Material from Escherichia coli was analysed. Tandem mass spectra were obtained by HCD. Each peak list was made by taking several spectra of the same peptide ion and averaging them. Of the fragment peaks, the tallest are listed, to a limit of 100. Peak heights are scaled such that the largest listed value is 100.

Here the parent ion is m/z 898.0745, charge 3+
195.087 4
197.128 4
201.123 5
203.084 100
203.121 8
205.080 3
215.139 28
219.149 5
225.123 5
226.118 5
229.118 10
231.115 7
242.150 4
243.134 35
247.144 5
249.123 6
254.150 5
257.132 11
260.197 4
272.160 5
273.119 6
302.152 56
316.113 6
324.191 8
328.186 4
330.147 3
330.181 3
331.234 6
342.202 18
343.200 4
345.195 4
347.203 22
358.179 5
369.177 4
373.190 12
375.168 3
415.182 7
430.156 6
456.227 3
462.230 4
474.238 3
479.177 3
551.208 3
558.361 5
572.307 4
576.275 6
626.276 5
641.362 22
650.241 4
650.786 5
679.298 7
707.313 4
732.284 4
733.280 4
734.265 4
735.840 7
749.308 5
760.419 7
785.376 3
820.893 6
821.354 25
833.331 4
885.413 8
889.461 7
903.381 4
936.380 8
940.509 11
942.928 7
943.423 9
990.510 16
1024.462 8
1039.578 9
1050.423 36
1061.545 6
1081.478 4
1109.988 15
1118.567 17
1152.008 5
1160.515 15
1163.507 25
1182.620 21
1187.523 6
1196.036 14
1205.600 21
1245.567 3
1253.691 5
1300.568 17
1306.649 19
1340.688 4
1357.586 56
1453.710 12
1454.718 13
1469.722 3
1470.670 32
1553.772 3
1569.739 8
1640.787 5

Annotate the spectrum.
* 347.20 = y3 +ATR
* 462.23 = y4 +D
* 576.28 = y5 +N
* 707.31 = y6 +M
* 821.35 = y7 +N
* 936.38 = y8 +D
* 1050.42 = y9 +N
* 1163.51 = y10 +I
* 1300.57 = y11 +H
* 650.79 = y11^2+
* 1357.59 = y12 +G
* 679.30 = y12^2+
* 1470.67 = y13 +I
* 735.84 = y13^2+
* 1569.74 = y14 +V
* 785.38 = y14^2+
* 1640.79 = y15 +A
* 820.89 = y15^2+
* 885.41 = y16^2+ +E
* 942.93 = y17^2+ +D
* 1024.46 = y18^2+ +Y
* 1081.48 = y19^2+ +N
* 1109.99 = y20^2+ +G
* 1160.52 = y21^2+ +T
* 1196.04 = y22^2+ +A
* 1245.57 = y23^2+ +V
* 203.08 = b2 +AM
* 302.15 = b3 +V
* 373.19 = b4 +A
* 474.24 = b5 +T
* 330.18 = y3-NH3
* 1152.01 = y21-NH3^2+
* 1187.52 = y22-NH3^2+
* 456.23 = b5-H2O
* 345.20 = a4
* 195.09 = internal GH
* 203.12 = internal MV-CO
* 231.12 = internal MV
* 254.15 = internal VAT-H2O
* 272.16 = internal VAT
* 273.12 = internal TGN
* 316.11 = internal DEA
* 415.18 = internal DEAV
* 479.18 = internal YDEA
* 943.42 = y17^2+ isotope

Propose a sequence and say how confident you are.
#1 AMVATGNYDEAVIGHINDNMNDATR (confidence 0.99)

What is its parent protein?
Protein TraH (traH, P15069), residues 385 to 409.